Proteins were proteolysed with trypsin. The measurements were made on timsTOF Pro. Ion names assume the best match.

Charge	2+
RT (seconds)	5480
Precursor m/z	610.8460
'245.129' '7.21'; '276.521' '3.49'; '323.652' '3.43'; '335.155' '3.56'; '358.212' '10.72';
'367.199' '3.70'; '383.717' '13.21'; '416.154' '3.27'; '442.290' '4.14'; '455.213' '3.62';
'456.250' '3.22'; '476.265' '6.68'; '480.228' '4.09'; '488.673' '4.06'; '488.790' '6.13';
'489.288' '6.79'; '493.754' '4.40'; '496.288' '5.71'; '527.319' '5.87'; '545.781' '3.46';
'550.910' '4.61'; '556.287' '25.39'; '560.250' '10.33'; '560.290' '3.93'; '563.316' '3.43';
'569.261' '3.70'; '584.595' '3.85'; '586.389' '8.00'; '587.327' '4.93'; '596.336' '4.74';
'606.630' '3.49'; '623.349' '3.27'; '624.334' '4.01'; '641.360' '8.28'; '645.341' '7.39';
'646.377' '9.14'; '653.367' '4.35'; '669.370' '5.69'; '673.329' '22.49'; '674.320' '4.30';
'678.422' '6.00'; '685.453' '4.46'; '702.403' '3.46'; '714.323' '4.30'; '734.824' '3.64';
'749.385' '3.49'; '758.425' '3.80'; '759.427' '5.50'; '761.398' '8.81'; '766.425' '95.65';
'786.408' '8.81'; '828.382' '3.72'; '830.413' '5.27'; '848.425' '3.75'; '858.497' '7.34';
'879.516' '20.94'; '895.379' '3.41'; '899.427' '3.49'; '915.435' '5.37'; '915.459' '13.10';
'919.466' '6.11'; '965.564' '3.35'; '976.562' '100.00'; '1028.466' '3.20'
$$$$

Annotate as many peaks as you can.
556.287 (y4), 669.370 (y5), 766.425 (y6), 383.717 (y6^2), 879.516 (y7), 976.562 (y8), 488.790 (y8^2), 245.129 (b2), 358.212 (internal-FPL), 489.288 (y8^2 M+1)

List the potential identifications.
PFPLPLFAYR (99%)

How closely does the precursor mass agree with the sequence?
Calc. m/z 610.8450, error +1.7 ppm.

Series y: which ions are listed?
y4, y5, y6, y7 and y8.